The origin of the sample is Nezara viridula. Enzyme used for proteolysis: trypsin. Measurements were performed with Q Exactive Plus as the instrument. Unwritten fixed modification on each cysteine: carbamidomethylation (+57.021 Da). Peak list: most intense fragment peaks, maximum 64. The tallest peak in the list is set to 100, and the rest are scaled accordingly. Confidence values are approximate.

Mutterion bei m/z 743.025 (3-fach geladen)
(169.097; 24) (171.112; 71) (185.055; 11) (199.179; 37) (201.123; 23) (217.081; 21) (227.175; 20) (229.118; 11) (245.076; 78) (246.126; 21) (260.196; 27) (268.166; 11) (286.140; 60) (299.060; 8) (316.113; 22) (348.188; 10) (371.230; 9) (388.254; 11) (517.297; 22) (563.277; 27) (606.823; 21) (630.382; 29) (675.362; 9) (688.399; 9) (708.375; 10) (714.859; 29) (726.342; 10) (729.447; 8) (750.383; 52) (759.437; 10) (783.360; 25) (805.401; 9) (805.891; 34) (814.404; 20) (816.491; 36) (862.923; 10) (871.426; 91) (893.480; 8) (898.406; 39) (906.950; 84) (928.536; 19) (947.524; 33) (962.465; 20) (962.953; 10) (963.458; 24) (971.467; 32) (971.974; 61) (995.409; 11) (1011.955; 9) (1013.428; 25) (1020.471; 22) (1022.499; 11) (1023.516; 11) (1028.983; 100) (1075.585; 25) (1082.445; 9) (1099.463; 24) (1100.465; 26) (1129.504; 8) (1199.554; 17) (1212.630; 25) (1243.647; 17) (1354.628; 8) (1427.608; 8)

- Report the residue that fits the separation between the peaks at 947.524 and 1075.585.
  Here the gap is 128.061, a match for glutamine (Q) with its residue mass of 128.059.

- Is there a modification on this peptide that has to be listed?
  No, none.

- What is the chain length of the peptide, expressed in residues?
  A total of 20 residues.

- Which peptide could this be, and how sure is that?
  GLDEANQATDHQMSVIEQLK [99%]

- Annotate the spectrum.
  - b2, 171.112
- LD-CO internal, 201.123
- TD internal, 217.081
- LD internal, 229.118
- DE internal, 245.076
- y2, 260.196
- b3, 286.140
- DEA internal, 316.113
- y3-NH3, 371.230
- y3, 388.254
- y4, 517.297
- y10^2, 606.823
- y5, 630.382
- y12^2, 714.859
- y6, 729.447
- y13^2, 750.383
- y14-H2O^2, 805.401
- y14-NH3^2, 805.891
- y14^2, 814.404
- y7, 816.491
- y15-NH3^2, 862.923
- y15^2, 871.426
- y16^2, 906.950
- y8, 947.524
- y17-H2O^2, 962.465
- y17-NH3^2, 962.953
- y17^2, 971.467
- y17^2 13C, 971.974
- y18-NH3^2, 1020.471
- y18^2, 1028.983
- y9, 1075.585
- y10, 1212.630

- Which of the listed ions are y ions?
  y2, y3, y4, y5, y6, y7, y8, y9, y10, y12, y13, y14, y15, y16, y17 and y18.

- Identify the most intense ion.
  The identity of the m/z 1028.983 peak is y18^2: the last 18 residues (DEANQATDHQMSVIEQLK), charge 2+.